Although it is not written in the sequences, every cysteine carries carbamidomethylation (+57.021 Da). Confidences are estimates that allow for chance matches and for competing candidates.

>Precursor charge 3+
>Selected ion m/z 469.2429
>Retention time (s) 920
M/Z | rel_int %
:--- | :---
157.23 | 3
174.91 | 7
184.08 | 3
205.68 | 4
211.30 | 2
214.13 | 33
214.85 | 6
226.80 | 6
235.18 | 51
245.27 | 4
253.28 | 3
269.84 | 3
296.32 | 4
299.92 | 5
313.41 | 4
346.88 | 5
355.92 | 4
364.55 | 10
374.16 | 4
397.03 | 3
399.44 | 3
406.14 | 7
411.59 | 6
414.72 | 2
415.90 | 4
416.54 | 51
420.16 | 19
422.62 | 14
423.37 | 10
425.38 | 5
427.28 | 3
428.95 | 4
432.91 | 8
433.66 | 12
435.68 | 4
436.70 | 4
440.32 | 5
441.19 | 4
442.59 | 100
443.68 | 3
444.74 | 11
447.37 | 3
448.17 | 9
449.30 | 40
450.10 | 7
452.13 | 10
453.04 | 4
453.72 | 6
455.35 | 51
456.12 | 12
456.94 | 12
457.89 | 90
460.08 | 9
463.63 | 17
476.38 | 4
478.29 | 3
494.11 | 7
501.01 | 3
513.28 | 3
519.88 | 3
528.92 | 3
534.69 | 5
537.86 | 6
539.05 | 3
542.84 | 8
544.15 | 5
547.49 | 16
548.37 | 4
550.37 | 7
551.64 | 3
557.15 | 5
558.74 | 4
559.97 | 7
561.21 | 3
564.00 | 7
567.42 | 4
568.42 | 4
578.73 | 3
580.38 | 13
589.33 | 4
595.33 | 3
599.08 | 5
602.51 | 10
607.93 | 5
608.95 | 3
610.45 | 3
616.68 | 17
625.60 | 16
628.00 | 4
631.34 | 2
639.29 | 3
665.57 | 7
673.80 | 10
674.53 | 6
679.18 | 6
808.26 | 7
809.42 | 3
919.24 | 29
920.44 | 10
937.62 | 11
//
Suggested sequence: RRREEEMMIR
How sure: near certain
Modifications: none
Formula: C55H100N22O17S2
Calculated monoisotopic mass: 1404.7078 Da
Precursor error: -0.7 ppm
From protein: Splicing factor, proline- and glutamine-rich (SFPQ, P23246)
Protein's organism: Homo sapiens
Interpreted peaks: b3^2+ (235.18), b5^2+ (364.55), precursor-H2O^3+ (463.63), y8^2+ (547.49), y4 (550.37), b4-H2O (580.38), y9^2+ (625.60), y7 (937.62)

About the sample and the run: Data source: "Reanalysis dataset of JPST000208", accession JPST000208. The sample is from Homo sapiens. Sample details: material: cultured cells; health: colorectal cancer; mixed cell lines: SW480 (non-metastatic) and SW620 (metastatic). Protease used: trypsin. Data acquired on LTQ Orbitrap Velos. Fragment m/z values are accurate only to about 0.5.